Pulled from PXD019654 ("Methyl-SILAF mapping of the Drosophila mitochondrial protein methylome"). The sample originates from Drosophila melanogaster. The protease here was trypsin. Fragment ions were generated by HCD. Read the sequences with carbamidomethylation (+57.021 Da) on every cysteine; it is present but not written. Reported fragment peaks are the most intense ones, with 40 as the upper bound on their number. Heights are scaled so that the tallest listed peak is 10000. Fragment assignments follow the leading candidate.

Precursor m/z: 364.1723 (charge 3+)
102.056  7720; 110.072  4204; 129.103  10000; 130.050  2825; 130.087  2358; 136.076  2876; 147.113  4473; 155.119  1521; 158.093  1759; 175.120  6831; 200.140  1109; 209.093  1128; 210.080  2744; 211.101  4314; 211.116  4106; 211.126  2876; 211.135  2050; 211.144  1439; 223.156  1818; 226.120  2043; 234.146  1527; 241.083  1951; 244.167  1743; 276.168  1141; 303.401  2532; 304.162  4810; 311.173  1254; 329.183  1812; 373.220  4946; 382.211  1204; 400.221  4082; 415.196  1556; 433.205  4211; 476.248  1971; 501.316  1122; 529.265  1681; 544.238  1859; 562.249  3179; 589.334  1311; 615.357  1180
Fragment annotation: 175.120 y1 | 304.162 y2 | 433.205 y3 | 562.249 y4 | 200.140 b2 | 329.183 b3 | 400.221 b4 | 529.265 b5 | 158.093 y1-17 | 415.196 y3-18 | 544.238 y4-18 | 311.173 b3-18 | 382.211 b4-18 | 102.056 immonium E
Putative peptide: KAEAEEEER, 99%
Calculated monoisotopic mass: 1089.4938 Da
Bonds covered: 7 of 8
Precursor neutral mass: 1089.495 Da